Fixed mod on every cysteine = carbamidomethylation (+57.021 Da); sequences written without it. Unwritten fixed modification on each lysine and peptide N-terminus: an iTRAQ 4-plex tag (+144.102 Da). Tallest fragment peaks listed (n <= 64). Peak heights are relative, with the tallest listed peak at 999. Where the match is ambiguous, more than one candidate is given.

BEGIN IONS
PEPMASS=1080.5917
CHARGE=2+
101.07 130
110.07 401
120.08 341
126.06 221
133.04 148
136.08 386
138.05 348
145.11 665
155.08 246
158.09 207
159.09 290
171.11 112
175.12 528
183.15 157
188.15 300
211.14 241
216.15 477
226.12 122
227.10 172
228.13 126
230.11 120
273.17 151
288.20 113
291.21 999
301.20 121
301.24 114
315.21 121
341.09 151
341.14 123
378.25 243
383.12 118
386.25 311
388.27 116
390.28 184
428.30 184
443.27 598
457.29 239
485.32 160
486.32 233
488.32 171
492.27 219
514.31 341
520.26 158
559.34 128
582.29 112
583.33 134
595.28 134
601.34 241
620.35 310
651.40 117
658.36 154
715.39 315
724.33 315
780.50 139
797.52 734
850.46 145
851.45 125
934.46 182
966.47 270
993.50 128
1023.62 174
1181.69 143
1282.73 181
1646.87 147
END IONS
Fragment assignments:
  136.08 imm(Y)
  145.11 cleaved tag
  158.09 y1-NH3
  175.12 y1
  188.15 a1
  216.15 b1
  228.13 internal LGG
  288.20 y2
  301.24 a2
  386.25 b3
  443.27 b4
  486.32 a5
  488.32 y4
  514.31 b5
  583.33 b6-H2O
  601.34 b6
  658.36 b7
  715.39 b8
  780.50 y7-NH3
  797.52 y7
  850.46 y17-H2O^2
  1023.62 y9
  1181.69 y11
  1282.73 y12
  1646.87 y16
Sequences that fit:
1) ALGGASGGYTTGPEPLVSLLR - secure, 99%
Modifications: only the fixed ones
Calculated mass: 2159.1708 Da
Precursor error: -0.9 ppm
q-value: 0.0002
Protein's organism: Mus musculus
Measured neutral mass: 2159.169 Da
Order not fixed by the main ion series: L2-G3, T11-G12, P13-E14, P15-V17, S18-L19

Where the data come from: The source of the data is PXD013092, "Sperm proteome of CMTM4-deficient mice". The sample was obtained from Mus musculus. Recorded for this sample: material: sperm; itraq mix: Cmtm4 knockout and wild type. The protein sample was treated with trypsin for digestion. MS used: Q Exactive.